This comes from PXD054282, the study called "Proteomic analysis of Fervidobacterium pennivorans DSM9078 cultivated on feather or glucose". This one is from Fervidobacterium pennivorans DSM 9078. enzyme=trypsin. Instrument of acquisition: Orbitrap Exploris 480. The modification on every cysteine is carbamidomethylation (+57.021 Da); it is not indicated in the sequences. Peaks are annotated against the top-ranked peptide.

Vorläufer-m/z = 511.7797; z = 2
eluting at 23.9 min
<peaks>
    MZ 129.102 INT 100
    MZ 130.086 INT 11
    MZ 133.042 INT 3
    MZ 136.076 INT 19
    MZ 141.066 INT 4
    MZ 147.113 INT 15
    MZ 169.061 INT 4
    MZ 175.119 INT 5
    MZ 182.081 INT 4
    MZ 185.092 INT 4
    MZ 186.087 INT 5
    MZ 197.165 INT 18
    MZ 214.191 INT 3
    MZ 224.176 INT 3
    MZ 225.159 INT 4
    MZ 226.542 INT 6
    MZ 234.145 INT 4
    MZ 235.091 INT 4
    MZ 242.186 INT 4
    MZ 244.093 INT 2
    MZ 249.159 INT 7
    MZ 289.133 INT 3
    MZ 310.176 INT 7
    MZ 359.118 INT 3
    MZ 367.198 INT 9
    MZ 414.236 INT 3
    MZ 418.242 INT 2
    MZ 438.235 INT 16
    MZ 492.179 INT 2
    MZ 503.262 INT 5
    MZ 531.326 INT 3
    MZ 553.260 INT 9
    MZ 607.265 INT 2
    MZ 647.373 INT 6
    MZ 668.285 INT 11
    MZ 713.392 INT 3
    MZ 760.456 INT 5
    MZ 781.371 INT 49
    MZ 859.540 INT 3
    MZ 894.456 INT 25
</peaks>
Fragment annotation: 129.102 y1-H2O | 130.086 y1-NH3 | 136.076 imm(Y) | 147.113 y1 | 214.191 a2 | 224.176 b2-H2O | 225.159 b2-NH3 | 242.186 b2 | 244.093 internal DAG | 310.176 y2 | 359.118 internal DDAG | 367.198 y3 | 438.235 y4 | 503.262 p-NH3 2+ | 553.260 y5 | 668.285 y6 | 781.371 y7 | 894.456 y8
Matches:
* KILDDAGYK	0.99
Chemical formula: C46H75N11O15; Precursor mass error: +0.4 ppm; Share of listed intensity explained: 75%; Backbone bonds with an ion: 8 of 8; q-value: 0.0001; Organism: Fervidobacterium pennivorans; Measured neutral mass: 1021.545 Da; Order not shown by the fragments: none